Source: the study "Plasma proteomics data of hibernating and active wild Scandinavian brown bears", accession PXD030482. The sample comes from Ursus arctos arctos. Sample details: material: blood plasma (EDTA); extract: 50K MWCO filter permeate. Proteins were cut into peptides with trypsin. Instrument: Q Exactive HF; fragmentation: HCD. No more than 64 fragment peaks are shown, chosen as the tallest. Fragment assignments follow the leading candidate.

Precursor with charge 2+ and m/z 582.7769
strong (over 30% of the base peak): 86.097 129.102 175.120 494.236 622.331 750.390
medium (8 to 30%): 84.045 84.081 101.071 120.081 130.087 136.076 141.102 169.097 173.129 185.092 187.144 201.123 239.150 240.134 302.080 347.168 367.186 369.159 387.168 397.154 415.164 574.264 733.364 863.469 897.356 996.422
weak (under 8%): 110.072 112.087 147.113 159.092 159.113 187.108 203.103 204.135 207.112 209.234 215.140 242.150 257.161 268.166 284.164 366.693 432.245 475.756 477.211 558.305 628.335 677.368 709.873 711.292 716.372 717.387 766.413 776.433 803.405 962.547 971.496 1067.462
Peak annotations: immonium Q-NH3 at 84.045, immonium K-NH3 at 84.081, immonium L/I at 86.097, immonium Q at 101.071, immonium R-NH3 at 112.087, immonium F at 120.081, int(SL-CO) at 173.129, y1 at 175.120, int(SL) at 201.123, int(LQ) at 242.150, int(QK) at 257.161, b3 at 302.080, y3 at 347.168, y6-H2O++ at 366.693, y6-NH3++ at 367.186, a4 at 387.168, b4-H2O at 397.154, b4 at 415.164, y7++ at 432.245, y8++ at 475.756, y4-NH3 at 477.211, y4 at 494.236, p-NH3++ at 574.264, y5 at 622.331, y6-NH3 at 733.364, y6 at 750.390, y7 at 863.469
Top hit: C[Pyro-carbamidomethyl]ASLQKFGDR 0.75; or another sequence or form 0.25
Neutral mass: 1163.539 Da